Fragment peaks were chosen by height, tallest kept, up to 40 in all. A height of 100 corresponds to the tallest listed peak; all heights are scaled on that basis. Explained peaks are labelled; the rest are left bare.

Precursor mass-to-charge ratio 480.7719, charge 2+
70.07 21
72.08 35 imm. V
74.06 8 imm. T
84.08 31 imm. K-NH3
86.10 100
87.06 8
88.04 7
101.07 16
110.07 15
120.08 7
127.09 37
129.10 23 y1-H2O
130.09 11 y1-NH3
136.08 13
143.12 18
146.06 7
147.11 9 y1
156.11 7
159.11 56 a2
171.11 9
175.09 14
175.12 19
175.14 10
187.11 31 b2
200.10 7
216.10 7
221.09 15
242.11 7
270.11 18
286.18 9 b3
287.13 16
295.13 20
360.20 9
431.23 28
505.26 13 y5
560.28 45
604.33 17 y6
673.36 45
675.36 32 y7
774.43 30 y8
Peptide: SVVAVGTEAK
Match confidence: confident
Other contenders: none in contention
Modified residues: none
Explained intensity: 37%
Cleavages seen: 5 of 9
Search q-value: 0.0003
Order taken from the database: S1-V2, G6-A9

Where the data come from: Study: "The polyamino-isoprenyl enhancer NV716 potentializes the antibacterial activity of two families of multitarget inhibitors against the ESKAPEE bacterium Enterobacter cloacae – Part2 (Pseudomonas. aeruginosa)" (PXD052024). organism=Pseudomonas aeruginosa BWHPSA046. Experimental condition: strain: PAO1; material: total cell lysate; extract: streptavidin enrichment of desthiobiotin-clicked proteins. Digestion: trypsin. The instrument in this experiment was Q Exactive Plus. Charge deconvolution was applied to those fragments whose charge was readable.